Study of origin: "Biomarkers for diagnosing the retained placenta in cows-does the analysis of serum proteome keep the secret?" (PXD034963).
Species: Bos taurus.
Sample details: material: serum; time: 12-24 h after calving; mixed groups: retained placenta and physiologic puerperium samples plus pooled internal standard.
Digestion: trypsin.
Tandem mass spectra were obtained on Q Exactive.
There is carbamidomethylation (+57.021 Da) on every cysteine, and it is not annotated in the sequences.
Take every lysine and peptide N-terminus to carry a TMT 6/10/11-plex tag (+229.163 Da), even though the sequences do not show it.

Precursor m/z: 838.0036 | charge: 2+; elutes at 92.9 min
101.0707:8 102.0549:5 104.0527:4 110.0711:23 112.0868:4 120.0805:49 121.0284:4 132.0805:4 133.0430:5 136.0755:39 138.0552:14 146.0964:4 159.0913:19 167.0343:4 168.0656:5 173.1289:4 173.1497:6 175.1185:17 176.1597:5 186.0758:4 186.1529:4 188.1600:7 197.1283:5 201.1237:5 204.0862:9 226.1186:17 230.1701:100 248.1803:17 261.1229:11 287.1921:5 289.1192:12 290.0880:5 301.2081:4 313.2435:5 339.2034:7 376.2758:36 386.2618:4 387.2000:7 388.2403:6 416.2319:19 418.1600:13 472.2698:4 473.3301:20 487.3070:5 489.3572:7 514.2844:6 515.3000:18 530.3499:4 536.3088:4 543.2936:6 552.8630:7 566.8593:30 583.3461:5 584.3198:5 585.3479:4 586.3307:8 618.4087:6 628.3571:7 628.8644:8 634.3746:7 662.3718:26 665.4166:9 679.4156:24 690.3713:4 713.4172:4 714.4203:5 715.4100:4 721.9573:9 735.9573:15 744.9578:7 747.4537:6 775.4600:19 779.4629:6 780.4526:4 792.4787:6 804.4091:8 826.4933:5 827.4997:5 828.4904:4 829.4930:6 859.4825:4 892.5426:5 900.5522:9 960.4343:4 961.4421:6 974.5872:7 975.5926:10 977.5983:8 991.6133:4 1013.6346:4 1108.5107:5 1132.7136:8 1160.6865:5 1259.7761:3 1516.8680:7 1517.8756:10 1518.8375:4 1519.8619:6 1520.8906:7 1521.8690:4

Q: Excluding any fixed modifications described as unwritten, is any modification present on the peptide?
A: Negative.

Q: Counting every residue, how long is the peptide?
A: 10 residues in total.

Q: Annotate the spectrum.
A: y4 at 543.2936, y5 at 900.5522, y6 at 1013.6346, y8 at 1259.7761, b1 at 287.1921, b2 at 416.2319, b3 at 515.3000, b4 at 662.3718, b5 at 775.4600, b6 at 1132.7136, b6²⁺ at 566.8593, b8²⁺ at 679.4156, b9²⁺ at 735.9573, a2 at 388.2403, a3 at 487.3070, a4 at 634.3746, prec-NH3²⁺ at 829.4930, int. PQL at 339.2034, immonium Q at 101.0707, immonium E at 102.0549, immonium F at 120.0805, immonium W at 159.0913, intact tag at 230.1701

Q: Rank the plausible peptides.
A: GEVFIKPQLW
ID confidence: 99%

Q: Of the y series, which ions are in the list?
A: y4, y5, y6 and y8.

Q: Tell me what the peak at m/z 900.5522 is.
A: Peak at m/z 900.5522, assigned y5: the last 5 residues (KPQLW), charge 1+.

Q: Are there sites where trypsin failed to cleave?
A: Missed sites: 0.